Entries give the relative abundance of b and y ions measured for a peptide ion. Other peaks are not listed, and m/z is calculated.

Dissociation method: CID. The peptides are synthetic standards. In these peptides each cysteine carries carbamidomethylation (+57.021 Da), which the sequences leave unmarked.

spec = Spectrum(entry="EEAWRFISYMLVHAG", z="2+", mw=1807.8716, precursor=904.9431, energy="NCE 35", Mz=[259.092, 284.135, 330.130, 383.204, 439.215, 466.735, 496.288, 510.251, 516.209, 569.292, 591.783, 627.328, 647.342, 657.303, 672.310, 713.845, 740.382, 763.379, 775.900, 790.392, 819.378, 831.909, 840.422, 867.427, 877.424, 932.462, 990.508, 1019.495, 1137.576, 1182.558, 1293.677, 1313.598, 1426.682, 1479.757, 1525.751, 1550.794, 1662.810], height=[1, 12, 1, 5, 1, 1, 4, 1, 1, 1, 1, 4, 1, 8, 4, 10, 4, 4, 10, 4, 3, 90, 7, 100, 11, 9, 1, 4, 2, 9, 1, 11, 18, 1, 67, 1, 1], label=["b2", "y3", "b3", "y4", "y8^2", "b7^2", "y5", "b8^2", "b4", "y10^2", "b9^2", "y6", "y11^2", "b10^2", "b5", "b11^2", "y12^2", "b12^2", "y13^2", "y7", "b6", "b13^2", "y14^2", "b14^2", "y8", "b7", "y9", "b8", "y10", "b9", "y11", "b10", "b11", "y12", "b12", "y13", "b13"])

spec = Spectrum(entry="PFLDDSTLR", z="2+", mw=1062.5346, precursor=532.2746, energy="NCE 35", Mz=[175.119, 238.645, 245.128, 288.203, 353.672, 358.213, 389.251, 410.214, 473.239, 476.283, 483.748, 588.266, 591.310, 675.298, 706.337, 776.346, 819.421, 889.430, 966.489], height=[1, 1, 35, 2, 1, 12, 2, 1, 16, 20, 2, 14, 20, 1, 44, 1, 100, 1, 17], label=["y1", "y4^2", "b2", "y2", "y6^2", "b3", "y3", "y7^2", "b4", "y4", "y8^2", "b5", "y5", "b6", "y6", "b7", "y7", "b8", "y8"])

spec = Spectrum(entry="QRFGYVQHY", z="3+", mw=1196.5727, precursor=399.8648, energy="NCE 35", Mz=[143.087, 182.081, 216.621, 224.103, 245.132, 273.637, 285.167, 319.140, 326.664, 355.169, 376.198, 383.680, 432.235, 440.227, 447.199, 457.214, 489.257, 508.757, 535.264, 546.267, 652.320, 709.330, 751.389, 766.352, 879.447, 913.420], height=[1, 12, 1, 5, 3, 59, 6, 16, 40, 18, 60, 2, 4, 5, 100, 15, 19, 39, 12, 87, 41, 4, 3, 1, 1, 1], label=["b2^2", "y1", "b3^2", "y3^2", "b4^2", "y4^2", "b2", "y2", "b5^2", "y5^2", "b6^2", "y6^2", "b3", "b7^2", "y3", "y7^2", "b4", "b8^2", "y8^2", "y4", "b5", "y5", "b6", "y6", "b7", "y7"])

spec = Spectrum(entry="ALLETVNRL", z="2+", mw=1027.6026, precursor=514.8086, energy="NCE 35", Mz=[185.128, 251.161, 288.203, 298.213, 301.685, 366.206, 402.246, 422.748, 427.255, 449.261, 479.290, 501.314, 528.303, 602.362, 627.371, 731.405, 741.414, 844.489, 897.515, 957.573], height=[22, 1, 5, 22, 1, 2, 50, 61, 28, 100, 5, 35, 12, 68, 15, 60, 2, 46, 9, 1], label=["b2", "y4^2", "y2", "b3", "y5^2", "y6^2", "y3", "y7^2", "b4", "b8^2", "y8^2", "y4", "b5", "y5", "b6", "y6", "b7", "y7", "b8", "y8"])

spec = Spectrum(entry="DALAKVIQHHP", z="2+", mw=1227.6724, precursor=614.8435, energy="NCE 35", Mz=[187.071, 250.147, 253.130, 299.682, 300.155, 316.169, 356.224, 365.703, 371.193, 390.188, 420.253, 429.751, 465.269, 499.287, 518.247, 521.811, 557.312, 557.330, 598.356, 631.331, 711.440, 730.399, 839.499, 858.494, 929.532, 976.557, 1042.616, 1113.616, 1113.653], height=[1, 1, 2, 1, 4, 1, 1, 1, 3, 2, 1, 2, 3, 5, 2, 3, 100, 100, 5, 4, 4, 6, 3, 3, 2, 10, 1, 3, 3], label=["b2", "b5^2", "y2", "b6^2", "b3", "y5^2", "b7^2", "y6^2", "b4", "y3", "b8^2", "y7^2", "y8^2", "b5", "y4", "y9^2", "b10^2", "y10^2", "b6", "y5", "b7", "y6", "b8", "y7", "y8", "b9", "y9", "b10", "y10"])

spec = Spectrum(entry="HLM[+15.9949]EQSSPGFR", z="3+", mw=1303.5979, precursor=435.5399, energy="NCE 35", Mz=[126.079, 175.119, 190.108, 199.596, 238.634, 251.150, 264.118, 282.150, 322.187, 328.147, 371.663, 379.209, 398.186, 463.705, 476.262, 492.216, 527.228, 563.294, 565.750, 584.277, 650.326, 655.287, 742.319, 778.384, 829.351, 907.427, 926.404, 983.425], height=[1, 2, 1, 1, 32, 1, 2, 11, 1, 34, 24, 8, 6, 1, 100, 1, 5, 15, 2, 1, 16, 10, 5, 1, 8, 1, 1, 1], label=["b2^2", "y1", "y3^2", "b3^2", "y4^2", "b2", "b4^2", "y5^2", "y2", "b5^2", "b6^2", "y3", "b3", "b8^2", "y4", "b9^2", "b4", "y5", "b10^2", "y10^2", "y6", "b5", "b6", "y7", "b7", "y8", "b8", "b9"])

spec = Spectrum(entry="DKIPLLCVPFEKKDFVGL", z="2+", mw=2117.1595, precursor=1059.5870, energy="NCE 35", Mz=[357.213, 435.260, 454.266, 550.287, 567.350, 590.324, 592.331, 678.382, 680.434, 719.874, 776.416, 784.947, 806.477, 832.958, 840.465, 842.461, 881.484, 915.995, 935.520, 938.026, 939.533, 965.529, 994.040, 1002.074, 1036.586, 1082.588, 1179.641, 1183.654, 1278.709, 1312.697, 1438.740, 1440.792, 1551.824, 1568.887, 1664.908, 1683.914, 1761.961, 1830.982, 1875.045], height=[4, 1, 1, 2, 4, 1, 1, 5, 6, 2, 2, 3, 8, 1, 3, 6, 100, 11, 3, 17, 19, 60, 13, 27, 2, 1, 48, 2, 9, 6, 14, 5, 6, 3, 1, 3, 15, 1, 1], label=["b3", "y4", "b4", "y5", "b5", "y10^2", "b10^2", "y6", "b6", "y12^2", "y13^2", "b13^2", "y7", "y14^2", "b7", "b14^2", "y15^2", "b15^2", "y8", "y16^2", "b8", "b16^2", "b17^2", "y17^2", "b9", "y9", "y10", "b10", "y11", "b11", "y12", "b12", "y13", "b13", "y14", "b14", "y15", "b15", "y16"])

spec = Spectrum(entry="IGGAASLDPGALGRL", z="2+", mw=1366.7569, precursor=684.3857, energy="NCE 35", Mz=[228.134, 288.203, 299.171, 342.214, 345.224, 370.208, 456.269, 457.241, 458.309, 499.785, 529.346, 535.304, 570.325, 586.367, 599.333, 618.838, 627.844, 683.420, 782.404, 798.447, 839.426, 910.463, 911.531, 998.563, 1023.547, 1069.600, 1080.568, 1140.637, 1197.659, 1236.670, 1254.680], height=[3, 2, 7, 12, 16, 10, 3, 9, 28, 1, 8, 16, 89, 8, 8, 35, 14, 1, 1, 100, 3, 15, 49, 70, 16, 30, 2, 3, 1, 1, 1], label=["b3", "y2", "b4", "y7^2", "y3", "b5", "y9^2", "b6", "y4", "y10^2", "y5", "y11^2", "b7", "y6", "y13^2", "b14^2", "y14^2", "y7", "b9", "y8", "b10", "b11", "y9", "y10", "b12", "y11", "b13", "y12", "y13", "b14", "y14"])